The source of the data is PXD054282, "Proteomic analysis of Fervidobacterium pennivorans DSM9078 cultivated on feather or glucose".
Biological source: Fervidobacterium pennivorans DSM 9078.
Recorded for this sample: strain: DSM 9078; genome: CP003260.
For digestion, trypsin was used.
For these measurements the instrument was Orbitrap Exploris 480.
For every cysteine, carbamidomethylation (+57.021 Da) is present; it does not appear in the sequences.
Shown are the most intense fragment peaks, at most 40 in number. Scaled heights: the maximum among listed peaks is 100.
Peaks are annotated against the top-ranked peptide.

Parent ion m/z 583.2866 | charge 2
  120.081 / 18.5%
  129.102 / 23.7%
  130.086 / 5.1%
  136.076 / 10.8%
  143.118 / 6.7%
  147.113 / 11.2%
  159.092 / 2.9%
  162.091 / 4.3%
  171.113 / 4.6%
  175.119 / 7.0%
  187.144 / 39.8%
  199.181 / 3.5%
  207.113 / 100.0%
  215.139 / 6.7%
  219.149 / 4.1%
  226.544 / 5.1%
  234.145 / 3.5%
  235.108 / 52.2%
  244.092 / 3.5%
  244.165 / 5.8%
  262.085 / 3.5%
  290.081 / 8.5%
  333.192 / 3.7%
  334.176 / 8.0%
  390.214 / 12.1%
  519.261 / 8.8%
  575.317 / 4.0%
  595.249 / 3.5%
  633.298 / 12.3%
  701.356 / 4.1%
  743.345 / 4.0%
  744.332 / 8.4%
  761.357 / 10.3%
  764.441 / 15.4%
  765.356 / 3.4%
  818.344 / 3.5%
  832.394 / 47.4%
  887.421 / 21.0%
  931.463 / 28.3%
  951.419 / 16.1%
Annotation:
120.081: F immonium
129.102: y1-H2O
130.086: y1-NH3
143.118: internal-VA-CO
147.113: y1
159.092: W immonium
171.113: internal-VA
207.113: a2
235.108: b2
244.092: internal-NE
333.192: y2
334.176: b3
390.214: y3
519.261: y4
633.298: y5
743.345: y6-H2O
744.332: y6-NH3
761.357: y6
832.394: y7
931.463: y8
Peptide: SFVAQNEGWK (99%)
Mods: none; Molecular formula: C53H76N14O16; Theoretical neutral mass: 1164.5564 Da; Precursor mass error: +1.9 ppm; Cleavages seen: 8 of 9; Protein match: ABC-type dipeptide/oligopeptide/nickel transport system, permease component (Ferpe_1839, H9UEE7); Organism: Fervidobacterium pennivorans; Measured neutral mass: 1164.559 Da; Stretches of unproven order: S1-F2